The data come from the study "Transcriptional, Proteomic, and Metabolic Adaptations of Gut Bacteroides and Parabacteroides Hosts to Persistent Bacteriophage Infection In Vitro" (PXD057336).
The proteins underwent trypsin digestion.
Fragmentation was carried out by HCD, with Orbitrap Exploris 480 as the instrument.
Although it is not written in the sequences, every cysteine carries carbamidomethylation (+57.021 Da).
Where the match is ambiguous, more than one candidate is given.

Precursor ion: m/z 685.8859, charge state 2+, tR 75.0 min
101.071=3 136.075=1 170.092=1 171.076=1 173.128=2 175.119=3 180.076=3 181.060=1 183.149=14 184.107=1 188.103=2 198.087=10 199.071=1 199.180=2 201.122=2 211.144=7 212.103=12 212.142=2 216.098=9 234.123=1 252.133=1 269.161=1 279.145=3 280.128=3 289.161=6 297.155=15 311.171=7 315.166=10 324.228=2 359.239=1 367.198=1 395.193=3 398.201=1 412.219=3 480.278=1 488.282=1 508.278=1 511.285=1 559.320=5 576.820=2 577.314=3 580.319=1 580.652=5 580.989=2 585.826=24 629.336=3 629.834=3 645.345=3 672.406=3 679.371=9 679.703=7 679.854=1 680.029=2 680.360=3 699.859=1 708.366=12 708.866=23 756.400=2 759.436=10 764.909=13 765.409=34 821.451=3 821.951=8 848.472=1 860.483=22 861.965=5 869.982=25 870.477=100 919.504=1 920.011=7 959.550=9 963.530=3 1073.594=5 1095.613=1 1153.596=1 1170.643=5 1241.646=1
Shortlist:
  LSPNVTSIAEIAR	secure
Modified residues: none | Chemical formula: C59H103N17O20 | Monoisotopic mass: 1369.7565 Da | Precursor error: +0.5 ppm | Bond coverage: 10 of 12 | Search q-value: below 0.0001 | Protein: Dihydroorotate dehydrogenase (pyrD, A0A6N2VY21) | Protein positions: 166-178 | Taxon: Bacteroides intestinalis | Neutral mass: 1369.757 Da | Residues whose order the peaks leave open: L1-S2, I11-A12
Fragment matches:
m/z 175.12: y1
m/z 359.24: y3
m/z 488.28: y4
m/z 559.32: y5
m/z 672.41: y6
m/z 759.44: y7
m/z 860.48: y8
m/z 959.55: y9
m/z 480.28: y9++
m/z 1073.59: y10
m/z 1170.64: y11
m/z 585.83: y11++
m/z 201.12: b2
m/z 412.22: b4
m/z 511.29: b5
m/z 576.82: y11-H2O++
m/z 577.31: y11-NH3++
m/z 395.19: b4-NH3
m/z 173.13: a2
m/z 297.16: int(NVT-H2O)
m/z 311.17: int(PNV)
m/z 315.17: int(NVT)
m/z 398.20: int(SPNV)